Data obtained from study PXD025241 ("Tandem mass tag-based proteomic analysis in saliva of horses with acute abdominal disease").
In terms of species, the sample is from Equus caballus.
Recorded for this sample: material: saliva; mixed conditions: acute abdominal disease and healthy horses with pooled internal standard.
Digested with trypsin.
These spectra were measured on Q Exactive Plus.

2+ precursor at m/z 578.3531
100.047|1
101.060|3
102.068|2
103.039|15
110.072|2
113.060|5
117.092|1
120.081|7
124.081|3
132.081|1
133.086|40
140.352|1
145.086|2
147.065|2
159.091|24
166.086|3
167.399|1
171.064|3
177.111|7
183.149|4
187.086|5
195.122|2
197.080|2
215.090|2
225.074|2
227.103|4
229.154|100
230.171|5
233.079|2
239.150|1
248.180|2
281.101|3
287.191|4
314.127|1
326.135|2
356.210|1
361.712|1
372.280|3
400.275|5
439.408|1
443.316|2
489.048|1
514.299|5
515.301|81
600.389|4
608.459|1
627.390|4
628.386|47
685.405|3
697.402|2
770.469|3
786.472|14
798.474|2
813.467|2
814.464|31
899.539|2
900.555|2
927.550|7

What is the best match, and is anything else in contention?
1. (tmt)-GIDIWIPL (prob. 95%)

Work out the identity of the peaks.
y_2 = 229.154, b_1 = 287.191, b_2 = 400.275, b_3 = 515.301, b_4 = 628.386, b_5 = 814.464, b_6 = 927.550, a_2 = 372.280, a_4 = 600.389, a_5 = 786.472, immonium W = 159.091, whole tag = 230.171

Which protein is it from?
Latherin (LATH, P82615), residues 103 to 110; the same sequence is also encoded elsewhere (other genes: 2).

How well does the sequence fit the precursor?
The error is +1.2 ppm relative to the theoretical m/z of 578.3524.

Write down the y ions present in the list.
y2.

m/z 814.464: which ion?
The ion b_5 gives the peak at m/z 814.464; it corresponds to the first 5 residues (GIDIW), charge 1+.